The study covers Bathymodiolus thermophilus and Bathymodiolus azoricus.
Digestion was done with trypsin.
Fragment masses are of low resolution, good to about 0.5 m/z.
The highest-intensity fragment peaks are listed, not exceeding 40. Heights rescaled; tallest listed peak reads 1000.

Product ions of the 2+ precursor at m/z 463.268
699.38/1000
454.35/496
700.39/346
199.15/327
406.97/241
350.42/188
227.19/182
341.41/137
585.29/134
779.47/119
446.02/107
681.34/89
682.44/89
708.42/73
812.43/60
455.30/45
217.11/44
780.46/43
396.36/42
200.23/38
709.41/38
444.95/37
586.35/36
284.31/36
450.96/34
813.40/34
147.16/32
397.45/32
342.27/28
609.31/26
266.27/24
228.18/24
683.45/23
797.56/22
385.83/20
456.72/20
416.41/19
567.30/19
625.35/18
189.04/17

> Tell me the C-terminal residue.
K, that is, lysine.

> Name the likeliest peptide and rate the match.
#1 LLNMGLHK | 99%

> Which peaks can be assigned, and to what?
147.16 [y1], 199.15 [a2], 227.19 [b2], 266.27 [y2-H2O], 284.31 [y2], 350.42 [y6++], 406.97 [y7++], 567.30 [y5-H2O], 585.29 [y5], 586.35 [y5 13C], 625.35 [b6-NH3], 681.34 [y6-H2O], 699.38 [y6], 700.39 [y6 13C], 779.47 [b7], 780.46 [b7 13C], 812.43 [y7], 813.40 [y7 13C]

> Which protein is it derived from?
AprA (aprA, A8JZM3, Bathymodiolus thermophilus), residues 533 to 540 (not unique: other genes encoding it, 1).